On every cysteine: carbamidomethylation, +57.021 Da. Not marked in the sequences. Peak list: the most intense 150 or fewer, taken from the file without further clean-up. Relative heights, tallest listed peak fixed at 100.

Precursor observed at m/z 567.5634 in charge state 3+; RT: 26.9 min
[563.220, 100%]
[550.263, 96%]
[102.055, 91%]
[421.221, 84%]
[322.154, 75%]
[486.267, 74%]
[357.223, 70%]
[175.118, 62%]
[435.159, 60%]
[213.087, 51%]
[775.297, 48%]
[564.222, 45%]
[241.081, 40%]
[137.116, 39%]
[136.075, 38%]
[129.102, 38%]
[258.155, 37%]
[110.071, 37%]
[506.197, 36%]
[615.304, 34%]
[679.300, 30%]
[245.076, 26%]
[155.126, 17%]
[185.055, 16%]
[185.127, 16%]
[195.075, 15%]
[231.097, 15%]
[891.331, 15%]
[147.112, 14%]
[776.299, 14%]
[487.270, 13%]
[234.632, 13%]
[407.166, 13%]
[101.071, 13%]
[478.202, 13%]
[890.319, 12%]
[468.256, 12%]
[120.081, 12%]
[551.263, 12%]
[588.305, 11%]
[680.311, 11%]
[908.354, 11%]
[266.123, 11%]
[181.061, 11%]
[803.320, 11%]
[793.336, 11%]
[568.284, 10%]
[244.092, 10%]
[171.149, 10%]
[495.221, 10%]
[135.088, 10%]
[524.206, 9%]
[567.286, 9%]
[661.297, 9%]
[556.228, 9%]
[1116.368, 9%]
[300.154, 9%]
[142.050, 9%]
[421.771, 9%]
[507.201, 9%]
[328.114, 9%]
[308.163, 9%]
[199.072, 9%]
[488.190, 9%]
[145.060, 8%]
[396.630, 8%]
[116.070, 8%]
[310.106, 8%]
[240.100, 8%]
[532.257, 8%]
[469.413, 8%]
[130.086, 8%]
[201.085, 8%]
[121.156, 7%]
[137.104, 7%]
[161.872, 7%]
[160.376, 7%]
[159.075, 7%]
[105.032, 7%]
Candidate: EEGHAGPDDNEEVM(ox)R 99%
Calculated monoisotopic mass: 1699.6744 Da
Precursor error: -3.5 ppm
Cleavages seen: 7 of 14
Source protein: General transcription factor IIE subunit 1 (GTF2E1, P29083)
Position in protein: 309-323
Observed mass: 1699.668 Da
Fragment assignments: 563.22 is b6-18; 550.26 is y4; 102.06 is a1; 421.22 is y3; 322.15 is y2; 486.27 is y4-64; 357.22 is y3-64; 175.12 is y1; 435.16 is b4-18; 213.09 is internal-PD; 775.30 is b8-18; 564.22 is b6-18 13C; 241.08 is b2-18; 258.16 is y2-64; 110.07 is immonium H; 506.20 is b5-18; 615.30 is y5-64; 679.30 is y5; 231.10 is a2; 891.33 is y7-17; 776.30 is b8-18 13C; 487.27 is y4-64 13C; 890.32 is b9-18; 551.26 is y4 13C; 908.35 is b9; 266.12 is internal-GHA; 793.34 is y6; 244.09 is internal-NE; 524.21 is b5; 661.30 is y5-18; 507.20 is b5-18 13C; 328.11 is internal-PDD; 532.26 is y4-18

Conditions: Sample organism: Homo sapiens. Sample details: material: formalin-fixed paraffin-embedded tumor tissue; clinical group: diffuse large B-cell lymphoma; mixed: patient tumor and super-SILAC cell line standard; extract: tryptic peptides, strong anion exchange fractionation. The digestion used trypsin. Peptide fragmentation: HCD.